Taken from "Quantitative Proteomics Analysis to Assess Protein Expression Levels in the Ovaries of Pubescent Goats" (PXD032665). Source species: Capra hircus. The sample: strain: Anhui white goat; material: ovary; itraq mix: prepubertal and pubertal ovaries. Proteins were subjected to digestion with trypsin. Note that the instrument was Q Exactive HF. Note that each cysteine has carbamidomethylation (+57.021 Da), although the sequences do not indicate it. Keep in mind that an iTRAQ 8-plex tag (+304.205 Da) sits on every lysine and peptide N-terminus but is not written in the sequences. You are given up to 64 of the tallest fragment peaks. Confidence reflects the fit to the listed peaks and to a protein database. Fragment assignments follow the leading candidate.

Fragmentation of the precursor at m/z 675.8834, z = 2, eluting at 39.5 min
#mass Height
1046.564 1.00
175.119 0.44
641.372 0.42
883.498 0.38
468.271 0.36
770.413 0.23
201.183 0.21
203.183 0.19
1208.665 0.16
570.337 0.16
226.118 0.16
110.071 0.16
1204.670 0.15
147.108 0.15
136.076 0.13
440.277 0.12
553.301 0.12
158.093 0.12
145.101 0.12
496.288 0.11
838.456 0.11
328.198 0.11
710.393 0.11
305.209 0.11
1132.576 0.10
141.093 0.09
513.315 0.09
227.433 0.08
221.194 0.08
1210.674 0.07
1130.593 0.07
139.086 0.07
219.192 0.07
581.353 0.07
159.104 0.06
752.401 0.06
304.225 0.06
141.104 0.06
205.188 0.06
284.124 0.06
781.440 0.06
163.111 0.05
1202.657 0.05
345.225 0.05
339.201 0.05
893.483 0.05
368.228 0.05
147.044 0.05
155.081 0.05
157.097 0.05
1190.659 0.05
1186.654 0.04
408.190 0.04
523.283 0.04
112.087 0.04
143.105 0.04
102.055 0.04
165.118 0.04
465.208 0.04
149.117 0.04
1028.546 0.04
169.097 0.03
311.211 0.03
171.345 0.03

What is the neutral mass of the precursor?
Mass (neutral) 1349.752 Da, computed as (m/z − 1.00728) × 2.

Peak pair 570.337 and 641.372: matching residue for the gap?
That is a gap of 71.035, so it matches alanine (A) (residue mass 71.037).

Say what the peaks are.
Imm-E	102.055
Imm-R-NH3	112.087
Imm-Y	136.076
internal-GP	155.081
y1-NH3	158.093
internal-PA	169.097
y1	175.119
internal-AGP	226.118
y3-NH3	328.198
internal-PAGL	339.201
y3	345.225
a1	440.277
b1	468.271
y5-NH3	496.288
y5	513.315
y6-NH3	553.301
y6	570.337
b2	581.353
y7	641.372
b3	710.393
y8-H2O	752.401
y8	770.413
b4	781.440
b5	838.456
y9	883.498

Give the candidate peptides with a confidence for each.
1. YLEAGPAGLR (99%)

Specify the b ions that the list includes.
b1, b2, b3, b4 and b5.

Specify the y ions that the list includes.
y1, y3, y5, y6, y7, y8 and y9.